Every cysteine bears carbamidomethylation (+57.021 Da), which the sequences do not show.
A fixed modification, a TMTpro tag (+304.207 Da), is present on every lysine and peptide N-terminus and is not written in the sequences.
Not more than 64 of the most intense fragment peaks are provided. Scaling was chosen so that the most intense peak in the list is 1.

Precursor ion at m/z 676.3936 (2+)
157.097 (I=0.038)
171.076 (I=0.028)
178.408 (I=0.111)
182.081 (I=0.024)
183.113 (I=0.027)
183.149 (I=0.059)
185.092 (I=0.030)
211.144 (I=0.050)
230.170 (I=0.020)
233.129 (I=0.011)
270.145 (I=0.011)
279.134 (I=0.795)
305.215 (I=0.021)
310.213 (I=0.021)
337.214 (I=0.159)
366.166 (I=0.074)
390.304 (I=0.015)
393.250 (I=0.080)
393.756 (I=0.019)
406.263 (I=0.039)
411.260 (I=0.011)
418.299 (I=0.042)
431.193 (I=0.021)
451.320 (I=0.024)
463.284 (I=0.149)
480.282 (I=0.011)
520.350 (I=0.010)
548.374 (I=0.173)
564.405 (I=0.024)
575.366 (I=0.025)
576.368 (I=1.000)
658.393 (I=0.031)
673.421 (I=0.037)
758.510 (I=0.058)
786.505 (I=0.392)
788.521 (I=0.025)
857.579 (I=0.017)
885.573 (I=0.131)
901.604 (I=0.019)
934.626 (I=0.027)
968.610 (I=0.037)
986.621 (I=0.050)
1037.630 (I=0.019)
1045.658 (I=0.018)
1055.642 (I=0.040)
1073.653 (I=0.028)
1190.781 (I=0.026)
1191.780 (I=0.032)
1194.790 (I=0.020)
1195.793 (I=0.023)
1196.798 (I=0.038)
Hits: {"TGIPIVTSPY": 0.99}
Elemental formula: C57[13C]7H103N11[15N]2O18; Calculated monoisotopic mass: 1350.7720 Da; Precursor mass error: +0.5 ppm; Bonds covered: 9 of 9; Source protein: Complement C3 (C3, Q2UVX4); Location: 343-352; Species: Bos taurus; Precursor neutral mass: 1350.773 Da; Peptide ends: one end was not made by the enzyme
What each peak is: y1 (182.081), y2 (279.134), y3 (366.166), b1 (406.263), b2 (463.284), b3 (576.368), b4 (673.421), b5 (786.505), b6 (885.573), b7 (986.621), b8 (1073.653), b7-H2O (968.610), b8-H2O (1055.642), a3 (548.374), a5 (758.510), a6 (857.579), a8 (1045.658), int. SP-CO (157.097), int. IP-CO (183.149), int. SP (185.092), int. IP (211.144), int. PIV (310.213), int. PIVT (411.260), intact tag (305.215)

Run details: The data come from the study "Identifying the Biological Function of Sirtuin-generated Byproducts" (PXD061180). Derived from Homo sapiens. Sample details: strain: HCT116; material: cell lysate; extract: soluble fraction after 48-58 °C heat gradient; multiplexed treatments: water control, O-acetyl-ADP-ribose, ADP-ribose, nicotinamide, NAD, AMP (1 mM each). Peptides were produced with trypsin as the protease. Which instrument and fragmentation? Orbitrap Fusion Lumos and HCD.